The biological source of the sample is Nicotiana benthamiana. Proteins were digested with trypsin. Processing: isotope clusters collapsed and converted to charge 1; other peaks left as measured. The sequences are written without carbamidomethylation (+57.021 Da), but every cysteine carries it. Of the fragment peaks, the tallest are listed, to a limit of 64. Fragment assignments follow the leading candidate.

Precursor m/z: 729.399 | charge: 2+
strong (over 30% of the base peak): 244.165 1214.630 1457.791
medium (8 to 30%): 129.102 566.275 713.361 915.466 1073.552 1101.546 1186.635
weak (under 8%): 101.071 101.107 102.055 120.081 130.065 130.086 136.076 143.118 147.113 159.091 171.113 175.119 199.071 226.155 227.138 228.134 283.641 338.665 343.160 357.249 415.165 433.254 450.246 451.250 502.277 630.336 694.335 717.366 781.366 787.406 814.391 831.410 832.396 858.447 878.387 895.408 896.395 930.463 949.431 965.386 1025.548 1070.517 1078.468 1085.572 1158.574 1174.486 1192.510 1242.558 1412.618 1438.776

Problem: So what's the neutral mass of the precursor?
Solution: Using (m/z − 1.00728) × 2, the mass is 1456.783 Da.

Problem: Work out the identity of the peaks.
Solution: {"101.07": "imm. Q", "101.11": "imm. K", "102.06": "imm. E", "129.10": "y(1)-H2O", "130.09": "y(1)-NH3", "136.08": "imm. Y", "147.11": "y(1)", "159.09": "imm. W", "226.16": "y(2)-H2O", "227.14": "y(2)-NH3", "244.17": "y(2)", "357.25": "y(3)", "433.25": "b(3)", "787.41": "b(6)", "858.45": "b(7)", "915.47": "b(8)", "1025.55": "y(9)", "1073.55": "a(9)", "1101.55": "b(9)", "1186.64": "a(10)", "1214.63": "b(10)", "1457.79": "p"}

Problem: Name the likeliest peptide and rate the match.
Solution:
- YLRPQEAGWIPK (confidence 0.99)

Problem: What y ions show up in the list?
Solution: y1, y2, y3 and y9.